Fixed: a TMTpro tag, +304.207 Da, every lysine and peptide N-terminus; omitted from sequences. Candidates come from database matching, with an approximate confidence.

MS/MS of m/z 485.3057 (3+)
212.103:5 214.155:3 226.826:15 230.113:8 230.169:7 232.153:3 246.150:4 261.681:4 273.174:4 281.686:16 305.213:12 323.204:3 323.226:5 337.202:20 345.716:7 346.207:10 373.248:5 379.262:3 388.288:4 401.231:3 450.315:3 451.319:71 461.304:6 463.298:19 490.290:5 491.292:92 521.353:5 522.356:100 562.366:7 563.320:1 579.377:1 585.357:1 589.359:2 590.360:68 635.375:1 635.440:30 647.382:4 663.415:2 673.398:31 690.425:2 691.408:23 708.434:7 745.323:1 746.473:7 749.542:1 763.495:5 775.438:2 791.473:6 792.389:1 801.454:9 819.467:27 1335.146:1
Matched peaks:
mz,ion
451.32,y1 +K
522.36,y2 +A
261.68,y2(2+)
635.44,y3 +L
763.50,y4 +Q
491.29,b1 +W
590.36,b2 +V
691.41,b3 +T
819.47,b4 +Q
746.47,y4-NH3
673.40,b3-H2O
801.45,b4-H2O
463.30,a1
562.37,a2
663.42,a3
791.47,a4
212.10,internal TQ-H2O
230.11,internal TQ
305.21,whole tag
Top candidate: WVTQLAK [99%]
Modifications: only the fixed ones
Chemical formula: C56[13C]14H114N12[15N]4O16
Error: +0.2 ppm
Intensity explained: 77%
Bond coverage: 6 of 6
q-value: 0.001
Protein: ABC transporter, substrate binding protein (appA, Q6ML31)
Protein positions: 72-78
Neutral mass: 1452.895 Da
Order not fixed by the main ion series: none

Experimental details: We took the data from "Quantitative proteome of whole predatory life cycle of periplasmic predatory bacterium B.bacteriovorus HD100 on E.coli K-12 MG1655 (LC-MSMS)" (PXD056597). In terms of species, the sample is from Bdellovibrio bacteriovorus HD100. Protease used: trypsin. The experiment used Orbitrap Fusion Lumos as its mass spectrometer.